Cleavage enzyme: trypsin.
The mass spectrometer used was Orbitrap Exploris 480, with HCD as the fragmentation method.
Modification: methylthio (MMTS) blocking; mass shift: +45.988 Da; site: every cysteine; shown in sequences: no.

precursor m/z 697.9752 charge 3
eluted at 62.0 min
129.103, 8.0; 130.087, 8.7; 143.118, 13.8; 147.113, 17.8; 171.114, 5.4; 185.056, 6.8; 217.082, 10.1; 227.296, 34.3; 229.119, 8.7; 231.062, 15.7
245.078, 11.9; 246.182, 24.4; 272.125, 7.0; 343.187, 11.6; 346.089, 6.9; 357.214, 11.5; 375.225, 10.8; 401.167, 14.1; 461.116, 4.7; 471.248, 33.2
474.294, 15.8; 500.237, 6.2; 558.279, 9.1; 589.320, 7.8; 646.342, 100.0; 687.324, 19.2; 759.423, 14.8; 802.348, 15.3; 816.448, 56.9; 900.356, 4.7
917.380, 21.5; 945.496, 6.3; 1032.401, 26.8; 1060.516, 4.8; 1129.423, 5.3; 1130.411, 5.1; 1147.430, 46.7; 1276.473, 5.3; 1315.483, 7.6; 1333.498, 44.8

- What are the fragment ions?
  * 129.103 = y1-H2O
* 130.087 = y1-NH3
* 143.118 = GL-CO internal
* 147.113 = y1
* 171.114 = GL internal
* 217.082 = SE internal
* 229.119 = VE internal
* 231.062 = DD internal
* 245.078 = ED internal
* 246.182 = y2
* 272.125 = GDV internal
* 343.187 = b2
* 346.089 = DDD internal
* 357.214 = y3-H2O
* 375.225 = y3
* 401.167 = GDVE internal
* 461.116 = DDDD internal
* 471.248 = b3
* 474.294 = y4
* 558.279 = b4
* 589.320 = y5
* 646.342 = y6
* 687.324 = b5
* 759.423 = y7
* 802.348 = b6
* 816.448 = y8
* 900.356 = b7-NH3
* 917.380 = b7
* 945.496 = y9
* 1032.401 = b8
* 1060.516 = y10
* 1129.423 = b9-H2O
* 1130.411 = b9-NH3
* 1147.430 = b9
* 1276.473 = b10
* 1315.483 = b11-H2O
* 1333.498 = b11

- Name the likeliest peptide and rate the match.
  RWQSEDDDDEGLGDVEVK
Est. probability: 99%